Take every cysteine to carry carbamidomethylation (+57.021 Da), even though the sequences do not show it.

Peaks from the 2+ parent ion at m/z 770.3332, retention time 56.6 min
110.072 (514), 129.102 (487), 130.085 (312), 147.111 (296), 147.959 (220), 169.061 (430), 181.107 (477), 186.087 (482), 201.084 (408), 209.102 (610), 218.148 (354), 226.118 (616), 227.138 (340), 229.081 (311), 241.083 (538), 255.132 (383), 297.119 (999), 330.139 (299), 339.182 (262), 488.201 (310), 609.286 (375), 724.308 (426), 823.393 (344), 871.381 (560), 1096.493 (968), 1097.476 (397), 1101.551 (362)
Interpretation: EGQEPQFDFDEAK
Confidence: near certain, 99%
Elemental formula: C67H94N16O26; Calculated mass: 1538.6525 Da; Mass error: -0.4 ppm; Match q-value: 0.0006; From protein: Mid-cell-anchored protein Z (mapZ, A0A0H2UNG3); Protein's organism: Streptococcus pneumoniae; Observed mass: 1538.652 Da
Identified fragments: y1-H2O at 129.10, y1-NH3 at 130.09, y1 at 147.11, b2-H2O at 169.06, y2 at 218.15, b3-H2O at 297.12, y5 at 609.29, y6 at 724.31, y7 at 871.38, y9 at 1096.49

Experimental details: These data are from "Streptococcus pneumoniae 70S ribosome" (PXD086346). The origin of the sample is Streptococcus pneumoniae TIGR4. Sample details: strain: TIGR4; material: purified 70S ribosome; extract: in-gel trypsin digest, three gel slices. Proteins were cut into peptides with trypsin. The mass spectrometer used for acquisition was Q Exactive HF.